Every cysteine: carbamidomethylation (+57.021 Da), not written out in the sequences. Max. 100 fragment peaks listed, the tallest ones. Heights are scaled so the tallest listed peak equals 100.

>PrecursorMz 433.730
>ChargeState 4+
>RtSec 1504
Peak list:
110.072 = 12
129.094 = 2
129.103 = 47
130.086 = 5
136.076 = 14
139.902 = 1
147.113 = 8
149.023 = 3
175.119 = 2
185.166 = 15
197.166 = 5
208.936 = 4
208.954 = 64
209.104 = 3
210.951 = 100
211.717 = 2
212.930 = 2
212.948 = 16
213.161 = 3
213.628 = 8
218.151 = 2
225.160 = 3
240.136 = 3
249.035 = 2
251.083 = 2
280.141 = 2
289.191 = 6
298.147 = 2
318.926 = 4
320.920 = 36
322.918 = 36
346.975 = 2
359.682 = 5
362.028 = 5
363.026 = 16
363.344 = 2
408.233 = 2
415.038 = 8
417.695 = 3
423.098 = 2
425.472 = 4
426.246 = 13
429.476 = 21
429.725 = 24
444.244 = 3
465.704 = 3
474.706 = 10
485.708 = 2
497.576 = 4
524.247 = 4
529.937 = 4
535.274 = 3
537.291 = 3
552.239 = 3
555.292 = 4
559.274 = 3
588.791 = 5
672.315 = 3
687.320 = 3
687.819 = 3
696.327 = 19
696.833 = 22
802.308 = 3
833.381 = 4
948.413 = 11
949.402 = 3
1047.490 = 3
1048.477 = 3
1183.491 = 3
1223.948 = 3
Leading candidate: KLVSEKVDDYEHAAK - near certain
Mods: none
Chemical formula: C76H122N20O26
Theoretical neutral mass: 1730.8839 Da
Share of listed intensity explained: 40%
Bond coverage: 12 of 14
Species: Homo sapiens
Neutral mass: 1730.891 Da
Order not fixed by the main ion series: S4-K6
Fragment ions: 147.113: y1, 218.151: y2, 289.191: y3, 426.246: y4, 213.628: y4(2+), 555.292: y5, 359.682: y6(2+), 833.381: y7, 948.413: y8, 474.706: y8(2+), 1047.490: y9, 524.247: y9(2+), 696.327: y12(2+), 497.576: y13(3+), 535.274: y14(3+), 129.103: y1-H2O, 130.086: y1-NH3, 465.704: y8-H2O(2+), 687.320: y12-H2O(2+), 687.819: y12-NH3(2+), 225.160: b2-NH3, 429.476: p-NH3(4+), 280.141: internal HAA, 110.072: imm. H, 136.076: imm. Y, 429.725: p-NH3(4+) iso1, 696.833: y12(2+) iso1

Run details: The biological source of the sample is Homo sapiens. Fragmented using HCD.